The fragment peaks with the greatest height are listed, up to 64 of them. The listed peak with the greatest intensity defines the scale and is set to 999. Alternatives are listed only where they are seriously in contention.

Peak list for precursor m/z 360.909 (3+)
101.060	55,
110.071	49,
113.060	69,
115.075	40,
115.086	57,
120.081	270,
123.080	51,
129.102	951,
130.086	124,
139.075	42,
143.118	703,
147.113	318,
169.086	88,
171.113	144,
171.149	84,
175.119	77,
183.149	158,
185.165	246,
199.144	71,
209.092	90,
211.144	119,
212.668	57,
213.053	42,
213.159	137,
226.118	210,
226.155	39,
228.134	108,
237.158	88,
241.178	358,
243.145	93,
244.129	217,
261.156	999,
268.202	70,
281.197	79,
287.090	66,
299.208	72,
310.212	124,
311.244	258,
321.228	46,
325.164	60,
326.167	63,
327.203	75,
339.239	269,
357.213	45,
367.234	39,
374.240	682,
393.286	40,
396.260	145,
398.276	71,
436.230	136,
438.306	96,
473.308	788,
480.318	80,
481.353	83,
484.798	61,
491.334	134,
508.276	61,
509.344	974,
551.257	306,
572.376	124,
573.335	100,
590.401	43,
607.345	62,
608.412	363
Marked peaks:
ion	m/z
y(1)-H2O	129.10
y(1)-NH3	130.09
a(2)	143.12
y(1)	147.11
b(2)	171.11
VV-CO internal	171.15
PI-CO internal	183.15
IV-CO internal	185.17
VV internal	199.14
PI internal	211.14
IV internal	213.16
KP internal	226.16
IN internal	228.13
y(4)^2	237.16
y(2)-H2O	243.15
y(2)-NH3	244.13
y(2)	261.16
b(3)-H2O	281.20
b(3)	299.21
PIV internal	310.21
VIN internal	327.20
LKP internal	339.24
y(3)-NH3	357.21
y(3)	374.24
b(4)	396.26
KPIV internal	438.31
y(4)	473.31
a(5)	481.35
b(5)-H2O	491.33
b(5)	509.34
y(5)	572.38
b(6)-H2O	590.40
b(6)	608.41
Ranking:
1. GLKPIVVINK, 0.99
Mods: none; Molecular formula: C51H93N13O12; Monoisotopic mass: 1079.7067 Da; Matched intensity: 74%; Bonds covered: 8 of 9; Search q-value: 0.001; Neutral mass: 1079.705 Da; Specificity: one end was not made by the enzyme; Stretches of unproven order: G1-L2

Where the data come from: The peptides result from digestion with trypsin. Peptides were fragmented with HCD and the spectra were recorded on Orbitrap Exploris 480.